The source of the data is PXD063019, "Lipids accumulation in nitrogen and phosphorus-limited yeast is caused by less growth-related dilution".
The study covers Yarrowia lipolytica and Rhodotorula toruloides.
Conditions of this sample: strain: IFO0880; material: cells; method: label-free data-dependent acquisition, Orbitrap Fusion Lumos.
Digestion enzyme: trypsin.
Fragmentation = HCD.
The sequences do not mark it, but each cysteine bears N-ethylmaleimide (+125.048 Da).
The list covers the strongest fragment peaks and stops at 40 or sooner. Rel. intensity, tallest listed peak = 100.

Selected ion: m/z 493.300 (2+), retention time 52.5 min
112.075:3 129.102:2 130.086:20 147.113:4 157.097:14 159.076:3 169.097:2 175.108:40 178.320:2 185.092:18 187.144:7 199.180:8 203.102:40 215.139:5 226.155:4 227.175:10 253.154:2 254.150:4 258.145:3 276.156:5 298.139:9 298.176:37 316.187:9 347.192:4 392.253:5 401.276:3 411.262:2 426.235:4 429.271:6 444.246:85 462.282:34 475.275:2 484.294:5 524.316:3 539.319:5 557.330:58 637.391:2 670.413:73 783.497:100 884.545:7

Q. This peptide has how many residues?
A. Its length is 9 residues.

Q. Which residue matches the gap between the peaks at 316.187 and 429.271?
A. They sit 113.084 apart, and that matches leucine or isoleucine (L/I) (residue mass 113.084).

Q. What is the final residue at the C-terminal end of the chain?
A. It is lysine (K).

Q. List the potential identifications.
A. {"TTLLLPAEK": "very high, 99%"}

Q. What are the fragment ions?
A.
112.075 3 ?
129.102 2 y1-H2O+
130.086 20 y1-NH3+
147.113 4 y1+
157.097 14 ?
159.076 3 ?
169.097 2 PA internal
175.108 40 a2+
178.320 2 ?
185.092 18 b2-H2O+
187.144 7 TL-CO internal
199.180 8 LL-CO internal
203.102 40 b2+
215.139 5 TL internal
226.155 4 ?
227.175 10 LL internal
253.154 2 ?
254.150 4 ?
258.145 3 y2-H2O+
276.156 5 y2+
298.139 9 PAE internal
298.176 37 b3-H2O+
316.187 9 b3+
347.192 4 y3+
392.253 5 y7++
401.276 3 a4+
411.262 2 b4-H2O+
426.235 4 y4-H2O+
429.271 6 b4+
444.246 85 y4+
462.282 34 ?
475.275 2 ?
484.294 5 prec-H2O++
524.316 3 ?
539.319 5 y5-H2O+
557.330 58 y5+
637.391 2 ?
670.413 73 y6+
783.497 100 y7+
884.545 7 y8+

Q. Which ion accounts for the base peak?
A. The peak at m/z 783.497 comes from y7+, that is, the last 7 residues (LLLPAEK), charge 1+.